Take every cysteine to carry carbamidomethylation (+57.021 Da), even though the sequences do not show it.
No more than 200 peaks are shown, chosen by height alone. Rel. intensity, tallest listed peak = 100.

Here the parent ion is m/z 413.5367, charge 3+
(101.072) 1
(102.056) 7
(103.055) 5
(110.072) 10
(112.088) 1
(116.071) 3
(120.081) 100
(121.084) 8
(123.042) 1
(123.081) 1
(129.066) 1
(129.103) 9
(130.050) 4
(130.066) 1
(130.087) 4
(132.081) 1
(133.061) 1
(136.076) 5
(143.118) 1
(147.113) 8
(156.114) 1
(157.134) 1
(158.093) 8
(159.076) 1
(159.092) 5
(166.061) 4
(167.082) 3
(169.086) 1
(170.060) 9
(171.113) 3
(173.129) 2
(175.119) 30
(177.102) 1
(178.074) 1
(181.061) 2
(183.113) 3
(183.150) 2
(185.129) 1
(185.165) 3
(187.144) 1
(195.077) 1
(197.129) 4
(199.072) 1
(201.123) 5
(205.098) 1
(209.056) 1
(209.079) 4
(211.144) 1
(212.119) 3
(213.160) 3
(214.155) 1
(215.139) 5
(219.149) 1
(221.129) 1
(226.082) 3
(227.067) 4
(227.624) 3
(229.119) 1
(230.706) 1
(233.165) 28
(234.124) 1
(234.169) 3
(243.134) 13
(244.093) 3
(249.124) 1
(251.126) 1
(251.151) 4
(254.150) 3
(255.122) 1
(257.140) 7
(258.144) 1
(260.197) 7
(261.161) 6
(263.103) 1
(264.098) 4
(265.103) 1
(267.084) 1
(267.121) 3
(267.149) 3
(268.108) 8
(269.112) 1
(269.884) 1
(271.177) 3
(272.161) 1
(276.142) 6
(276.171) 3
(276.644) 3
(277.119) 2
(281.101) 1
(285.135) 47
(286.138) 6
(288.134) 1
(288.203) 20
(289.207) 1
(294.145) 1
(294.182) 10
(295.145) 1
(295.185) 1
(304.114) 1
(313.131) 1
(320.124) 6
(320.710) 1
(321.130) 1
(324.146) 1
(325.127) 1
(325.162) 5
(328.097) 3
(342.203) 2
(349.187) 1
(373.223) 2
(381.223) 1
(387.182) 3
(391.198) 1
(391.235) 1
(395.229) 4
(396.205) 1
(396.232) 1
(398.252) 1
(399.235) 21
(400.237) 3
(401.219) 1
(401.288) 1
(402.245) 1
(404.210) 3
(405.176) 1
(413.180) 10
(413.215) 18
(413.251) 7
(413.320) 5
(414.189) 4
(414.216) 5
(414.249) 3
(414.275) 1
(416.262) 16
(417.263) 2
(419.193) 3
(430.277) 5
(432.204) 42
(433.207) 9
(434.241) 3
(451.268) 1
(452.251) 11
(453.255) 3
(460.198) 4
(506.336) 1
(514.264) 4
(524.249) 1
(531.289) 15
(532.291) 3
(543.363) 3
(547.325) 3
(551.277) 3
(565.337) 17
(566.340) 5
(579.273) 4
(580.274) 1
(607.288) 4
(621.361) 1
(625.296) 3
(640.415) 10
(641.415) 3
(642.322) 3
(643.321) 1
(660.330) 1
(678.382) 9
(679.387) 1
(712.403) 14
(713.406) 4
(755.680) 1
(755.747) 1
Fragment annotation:
175.12	y1
288.20	y2
416.26	y3
531.29	y4
660.33	y5
285.14	b2
432.20	b3
579.27	b4
158.09	y1-NH3
271.18	y2-NH3
398.25	y3-H2O
399.24	y3-NH3
514.26	y4-NH3
642.32	y5-H2O
267.12	b2-H2O
257.14	a2
551.28	a4
244.09	int(DQ)
249.12	int(FE-CO)
267.15	int(FF-CO)
277.12	int(FE)
295.15	int(FF)
101.07	immonium Q
102.06	immonium E
110.07	immonium H
112.09	immonium R-NH3
120.08	immonium F
121.08	immonium F isotope
258.14	a2 isotope
286.14	b2 isotope
289.21	y2 isotope
400.24	y3-NH3 isotope
417.26	y3 isotope
433.21	b3 isotope
532.29	y4 isotope
580.27	b4 isotope
643.32	y5-H2O isotope
Top candidate: FHFFEDQLR
How sure: 99%
Chemical formula: C59H79N15O15; Matched intensity: 46%; Bonds covered: 7 of 8; Protein: OCIA domain-containing protein 2 (OCIAD2, Q56VL3); Protein's organism: Homo sapiens; Precursor neutral mass: 1237.588 Da
Probable second peptide in the scan: IFIGTFK, 2+, precursor 413.25. Ions: y1 147.11, b2 261.16, y2 294.18, y3 395.23, y4 452.25, y5 565.34, b6 679.39, y6 712.40

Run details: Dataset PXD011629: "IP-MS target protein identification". Conditions of this sample: material: SDS-PAGE gel band of immunoprecipitate; treatment: immunoprecipitation with monoclonal antibody; extract: antibody pull-down, in-gel digest. Protease: trypsin. For these spectra the fragmentation method was HCD.